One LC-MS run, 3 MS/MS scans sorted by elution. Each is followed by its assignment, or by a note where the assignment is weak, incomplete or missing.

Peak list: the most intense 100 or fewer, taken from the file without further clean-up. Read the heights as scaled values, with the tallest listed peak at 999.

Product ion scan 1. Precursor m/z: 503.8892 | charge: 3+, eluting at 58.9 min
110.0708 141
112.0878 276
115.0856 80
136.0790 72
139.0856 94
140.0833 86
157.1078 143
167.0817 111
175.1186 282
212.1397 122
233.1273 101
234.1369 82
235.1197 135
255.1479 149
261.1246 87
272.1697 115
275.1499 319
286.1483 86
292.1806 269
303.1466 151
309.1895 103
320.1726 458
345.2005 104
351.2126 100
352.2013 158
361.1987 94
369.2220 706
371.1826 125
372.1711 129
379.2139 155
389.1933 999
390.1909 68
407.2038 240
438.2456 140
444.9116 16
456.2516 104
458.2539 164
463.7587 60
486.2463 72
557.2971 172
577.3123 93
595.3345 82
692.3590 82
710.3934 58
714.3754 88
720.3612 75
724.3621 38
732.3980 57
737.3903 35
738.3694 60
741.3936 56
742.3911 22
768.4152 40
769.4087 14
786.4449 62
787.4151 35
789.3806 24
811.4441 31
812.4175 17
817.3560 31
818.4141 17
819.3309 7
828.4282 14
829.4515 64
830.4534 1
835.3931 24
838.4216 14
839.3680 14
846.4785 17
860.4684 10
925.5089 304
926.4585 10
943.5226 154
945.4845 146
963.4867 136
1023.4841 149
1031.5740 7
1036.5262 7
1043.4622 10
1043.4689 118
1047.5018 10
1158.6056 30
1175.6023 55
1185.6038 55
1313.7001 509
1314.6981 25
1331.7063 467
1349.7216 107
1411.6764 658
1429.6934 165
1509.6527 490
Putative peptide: RYS(ph)PPHRS(ph)PPR (99%)
Measured neutral mass: 1508.646 Da
Explained peaks: H immonium at 110.07 | R-NH3 immonium at 112.09 | y1-H2O at 157.11 | y1 at 175.12 | y2-NH3 at 255.15 | y2 at 272.17 | a2 at 292.18 | b2-NH3 at 303.15 | b2 at 320.17 | y3-H2O at 351.21 | y3-NH3 at 352.20 | y3 at 369.22 | b3-H3PO4 at 389.19 | y4-H3PO4 at 438.25 | b4-H3PO4 at 486.25 | b6-H3PO4 at 720.36 | y8-H3PO4 at 925.51 | y8 at 1023.48 | b8-H3PO4 at 1043.46 | parent at 1509.65

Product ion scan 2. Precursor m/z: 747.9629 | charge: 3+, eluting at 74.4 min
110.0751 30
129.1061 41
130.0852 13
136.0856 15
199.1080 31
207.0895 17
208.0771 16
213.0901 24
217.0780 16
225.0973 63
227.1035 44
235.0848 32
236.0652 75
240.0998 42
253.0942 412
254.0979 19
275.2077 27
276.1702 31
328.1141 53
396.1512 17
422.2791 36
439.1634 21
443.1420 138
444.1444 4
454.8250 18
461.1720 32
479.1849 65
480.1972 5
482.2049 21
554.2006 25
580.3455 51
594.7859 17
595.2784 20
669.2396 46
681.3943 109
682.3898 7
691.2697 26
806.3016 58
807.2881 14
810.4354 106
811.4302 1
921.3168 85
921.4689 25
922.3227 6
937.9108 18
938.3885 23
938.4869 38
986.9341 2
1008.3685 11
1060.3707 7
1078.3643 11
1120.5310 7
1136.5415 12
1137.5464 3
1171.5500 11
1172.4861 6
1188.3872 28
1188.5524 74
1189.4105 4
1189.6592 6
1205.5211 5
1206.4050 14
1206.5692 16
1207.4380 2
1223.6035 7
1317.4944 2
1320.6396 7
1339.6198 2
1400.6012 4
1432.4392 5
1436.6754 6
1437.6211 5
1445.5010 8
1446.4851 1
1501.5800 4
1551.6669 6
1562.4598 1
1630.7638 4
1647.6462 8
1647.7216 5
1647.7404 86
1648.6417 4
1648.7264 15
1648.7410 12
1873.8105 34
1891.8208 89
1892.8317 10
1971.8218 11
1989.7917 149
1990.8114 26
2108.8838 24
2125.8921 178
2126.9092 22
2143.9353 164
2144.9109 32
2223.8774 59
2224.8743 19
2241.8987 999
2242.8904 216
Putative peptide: DHPEPDDDSS(ph)EQETGTFKK (75%) / DHPEPDDDS(ph)SEQETGTFKK (20%)
The site of the modification is ambiguous.
Measured neutral mass: 2240.867 Da
Explained peaks under the best match: y1-NH3 at 130.09 | a2 at 225.10 | b2-H2O at 235.08 | b4(2+) at 240.10 | b2 at 253.09 | b2 M+1 at 254.10 | y2 at 275.21 | PDD internal at 328.11 | y3 at 422.28 | PDDD internal at 443.14 | PDDD internal M+1 at 444.14 | b8(2+) at 461.17 | b4 at 479.18 | y5 at 580.35 | PEPDDD internal at 669.24 | y6 at 681.39 | b6 at 691.27 | b7 at 806.30 | y7 at 810.44 | b8 at 921.32 | y8-NH3 at 921.47 | b8 M+1 at 922.32 | y8 at 938.49 | b9 at 1008.37 | y10-H3PO4 at 1136.54 | y10-H3PO4 M+1 at 1137.55 | b11-H3PO4 at 1206.41 | y11-H3PO4 at 1223.60 | b12 at 1432.44 | y17-H3PO4 at 1891.82 | y17-H3PO4 M+1 at 1892.83 | y17-H2O at 1971.82 | y17 at 1989.79 | y17 M+1 at 1990.81 | y18-H2O at 2108.88 | parent at 2241.90 | parent M+1 at 2242.89

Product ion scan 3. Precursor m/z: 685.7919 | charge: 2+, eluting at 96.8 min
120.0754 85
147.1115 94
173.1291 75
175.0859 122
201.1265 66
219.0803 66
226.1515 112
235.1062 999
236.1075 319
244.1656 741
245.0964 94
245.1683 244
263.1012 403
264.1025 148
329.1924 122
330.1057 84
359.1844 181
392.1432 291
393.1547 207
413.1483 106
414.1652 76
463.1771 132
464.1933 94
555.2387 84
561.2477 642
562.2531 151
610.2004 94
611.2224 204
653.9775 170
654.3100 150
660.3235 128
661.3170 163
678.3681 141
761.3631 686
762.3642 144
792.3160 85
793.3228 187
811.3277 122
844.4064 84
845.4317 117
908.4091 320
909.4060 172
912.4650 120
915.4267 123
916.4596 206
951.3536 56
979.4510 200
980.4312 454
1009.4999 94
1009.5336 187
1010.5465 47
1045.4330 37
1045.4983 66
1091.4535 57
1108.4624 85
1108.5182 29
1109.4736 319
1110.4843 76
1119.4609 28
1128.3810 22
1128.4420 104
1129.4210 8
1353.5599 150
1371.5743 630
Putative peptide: DFEAM(ox)TVSDDPK (99%)
Measured neutral mass: 1369.569 Da
Explained peaks: y1 at 147.11 | AM(ox) internal at 219.08 | y2-H2O at 226.15 | a2 at 235.11 | a2 M+1 at 236.11 | y2 at 244.17 | b2-H2O at 245.10 | y2 M+1 at 245.17 | b2 at 263.10 | b2 M+1 at 264.10 | y3 at 359.18 | b3 at 392.14 | b4 at 463.18 | y5 at 561.25 | y5 M+1 at 562.25 | y6 at 660.32 | y7 at 761.36 | y7 M+1 at 762.36 | b7-H2O at 792.32 | y8 at 908.41 | y8 M+1 at 909.41 | y9 at 979.45 | y10-NH3 at 1091.45 | y10 at 1108.46

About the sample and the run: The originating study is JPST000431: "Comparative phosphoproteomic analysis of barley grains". The sample: organism: Hordeum vulgare; material: seed embryo; extract: phosphopeptide enrichment (HAMMOC). Proteolysis: trypsin. The spectra were recorded on TripleTOF 5600.